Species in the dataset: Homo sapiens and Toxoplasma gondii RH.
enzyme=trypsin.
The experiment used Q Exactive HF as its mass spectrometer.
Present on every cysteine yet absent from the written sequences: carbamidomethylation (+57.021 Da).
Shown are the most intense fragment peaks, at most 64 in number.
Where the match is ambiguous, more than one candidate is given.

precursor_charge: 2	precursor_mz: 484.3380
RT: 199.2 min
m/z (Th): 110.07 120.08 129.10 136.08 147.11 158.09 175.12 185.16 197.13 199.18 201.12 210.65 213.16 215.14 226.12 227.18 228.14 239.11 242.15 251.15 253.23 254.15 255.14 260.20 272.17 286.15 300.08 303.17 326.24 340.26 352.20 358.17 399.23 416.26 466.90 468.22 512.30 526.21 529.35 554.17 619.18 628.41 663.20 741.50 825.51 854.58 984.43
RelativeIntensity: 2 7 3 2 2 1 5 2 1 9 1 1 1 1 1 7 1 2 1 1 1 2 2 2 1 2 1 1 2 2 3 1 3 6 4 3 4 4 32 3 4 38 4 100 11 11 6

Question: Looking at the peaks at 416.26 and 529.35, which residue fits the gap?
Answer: It works out to 113.09, which fits leucine or isoleucine (L/I) (residue mass 113.08).

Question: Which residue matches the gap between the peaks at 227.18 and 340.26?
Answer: The spacing comes out at 113.08. That corresponds to leucine or isoleucine (L/I), residue mass 113.08.

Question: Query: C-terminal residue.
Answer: The residue is arginine (R).

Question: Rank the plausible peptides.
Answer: {"LLLVLLQR": "almost certain, 99%"}

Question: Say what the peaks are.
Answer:
| m/z | ion |
|---|---|
| 741.50 | y6+ |
| 628.41 | y5+ |
| 529.35 | y4+ |
| 854.58 | y7+ |
| 199.18 | a2+ |
| 227.18 | b2+ |
| 416.26 | y3+ |
| 175.12 | y1+ |
| 399.23 | y3-NH3+ |
| 340.26 | b3+ |
| 185.16 | LV-CO internal |
| 286.15 | y2-NH3+ |
| 326.24 | LLV internal |
| 242.15 | LQ internal |
| 213.16 | LV internal |
| 303.17 | y2+ |
| 158.09 | y1-NH3+ |